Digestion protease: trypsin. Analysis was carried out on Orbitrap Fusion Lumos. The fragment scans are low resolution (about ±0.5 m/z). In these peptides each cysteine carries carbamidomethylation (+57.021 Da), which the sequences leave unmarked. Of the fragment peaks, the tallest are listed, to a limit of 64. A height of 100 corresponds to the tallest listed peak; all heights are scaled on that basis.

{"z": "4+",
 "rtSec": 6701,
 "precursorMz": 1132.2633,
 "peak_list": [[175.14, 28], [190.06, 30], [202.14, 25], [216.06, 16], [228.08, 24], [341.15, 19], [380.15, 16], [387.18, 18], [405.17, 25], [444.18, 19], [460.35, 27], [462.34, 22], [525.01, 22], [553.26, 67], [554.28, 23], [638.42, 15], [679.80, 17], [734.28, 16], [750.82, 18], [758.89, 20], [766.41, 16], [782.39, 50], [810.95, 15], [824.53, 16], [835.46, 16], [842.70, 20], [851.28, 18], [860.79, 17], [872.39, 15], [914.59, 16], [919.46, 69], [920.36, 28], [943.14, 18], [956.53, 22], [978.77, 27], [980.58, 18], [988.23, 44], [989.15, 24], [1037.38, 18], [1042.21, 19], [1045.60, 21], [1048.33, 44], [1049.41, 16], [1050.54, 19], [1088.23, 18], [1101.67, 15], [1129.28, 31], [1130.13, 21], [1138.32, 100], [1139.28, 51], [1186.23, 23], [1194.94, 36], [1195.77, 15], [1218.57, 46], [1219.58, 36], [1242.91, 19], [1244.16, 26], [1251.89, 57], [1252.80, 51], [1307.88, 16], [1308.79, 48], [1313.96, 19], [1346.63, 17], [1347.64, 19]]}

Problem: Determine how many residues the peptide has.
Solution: Its length is 39 residues.

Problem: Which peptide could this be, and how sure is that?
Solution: [Acetyl]-M[Oxidation]NTGIS[Phospho]PKQDDASNSNLLNIGQDHSLQYQGLEHNDSQYR (prob. 0.90)

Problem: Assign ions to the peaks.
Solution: 175.14 [y1], 190.06 [b1], 387.18 [b3-H2O], 405.17 [b3], 444.18 [b4-H2O], 460.35 [y7++], 525.01 [y8++], 553.26 [y4], 554.28 [y4 isotope], 750.82 [b14-H3PO4++], 782.39 [y6], 919.46 [y7], 920.36 [y7 isotope], 956.53 [b17++], 988.23 [y16++], 1045.60 [y17++], 1048.33 [y8], 1049.41 [y8 isotope], 1138.32 [y19++], 1194.94 [y20++], 1218.57 [y10], 1219.58 [y10 isotope], 1251.89 [y21++], 1346.63 [y11]